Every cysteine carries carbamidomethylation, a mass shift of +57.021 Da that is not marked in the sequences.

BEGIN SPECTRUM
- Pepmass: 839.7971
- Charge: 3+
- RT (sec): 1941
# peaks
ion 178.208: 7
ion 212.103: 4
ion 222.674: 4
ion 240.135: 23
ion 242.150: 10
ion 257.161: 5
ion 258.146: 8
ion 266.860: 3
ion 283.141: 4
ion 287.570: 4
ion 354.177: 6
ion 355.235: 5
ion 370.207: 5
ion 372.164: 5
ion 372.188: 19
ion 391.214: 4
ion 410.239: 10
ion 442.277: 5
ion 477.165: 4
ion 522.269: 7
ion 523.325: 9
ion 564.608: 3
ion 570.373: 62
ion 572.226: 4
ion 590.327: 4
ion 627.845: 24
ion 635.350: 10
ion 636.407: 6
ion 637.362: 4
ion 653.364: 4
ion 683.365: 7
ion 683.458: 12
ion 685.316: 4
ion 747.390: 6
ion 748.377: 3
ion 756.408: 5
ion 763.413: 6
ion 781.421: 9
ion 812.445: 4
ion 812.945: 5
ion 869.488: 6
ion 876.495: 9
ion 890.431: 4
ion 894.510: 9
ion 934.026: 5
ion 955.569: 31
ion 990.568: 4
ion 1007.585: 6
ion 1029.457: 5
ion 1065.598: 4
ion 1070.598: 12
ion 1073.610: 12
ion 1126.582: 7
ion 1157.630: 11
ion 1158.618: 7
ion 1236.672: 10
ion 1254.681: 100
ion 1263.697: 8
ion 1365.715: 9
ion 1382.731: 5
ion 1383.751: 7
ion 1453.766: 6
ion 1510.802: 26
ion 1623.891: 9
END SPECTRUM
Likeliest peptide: EKNPAIQIIGAQPSDGSQIPGIRK (confident, 99%)
PTMs: none | Molecular formula: C109H185N33O35 | Error: -0.6 ppm | Cleavages seen: 14 of 23 | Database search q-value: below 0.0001 | Species: Flavobacterium johnsoniae | Neutral mass: 2516.369 Da | Order taken from the database: E1-K2, P4-I6, G16-Q18, P20-K24
Fragment annotation: 570.373: y5 | 683.458: y6 | 955.569: y9 | 1070.598: y10 | 1157.630: y11 | 1254.681: y12 | 627.845: y12++ | 1382.731: y13 | 1453.766: y14 | 1510.802: y15 | 1623.891: y16 | 812.445: y16++ | 1073.610: y21++ | 258.146: b2 | 372.188: b3 | 653.364: b6 | 781.421: b7 | 391.214: b7++ | 894.510: b8 | 1007.585: b9 | 1263.697: b12 | 1236.672: y12-H2O | 1365.715: y13-NH3 | 683.365: y13-NH3++ | 747.390: y15-NH3++ | 240.135: b2-H2O | 354.177: b3-H2O | 522.269: b5-H2O | 635.350: b6-H2O | 763.413: b7-H2O | 876.495: b8-H2O | 990.568: b9-NH3 | 212.103: internal NP | 242.150: internal IQ | 283.141: internal NPA | 355.235: internal IQI | 370.207: internal IGAQ | 410.239: internal PAIQ | 523.325: internal PAIQI | 636.407: internal PAIQII | 812.945: y16++ isotope

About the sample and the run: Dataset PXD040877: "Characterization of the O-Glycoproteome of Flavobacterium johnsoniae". The origin of the sample is Flavobacterium johnsoniae UW101. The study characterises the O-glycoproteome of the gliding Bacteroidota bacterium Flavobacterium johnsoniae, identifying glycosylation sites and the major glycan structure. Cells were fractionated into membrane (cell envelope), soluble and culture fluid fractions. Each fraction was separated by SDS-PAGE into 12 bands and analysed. Recorded for this sample: strain: UW101; extract: SDS-PAGE gel bands, trypsin digest. The proteins had been digested by trypsin. Which instrument? Orbitrap Fusion Lumos.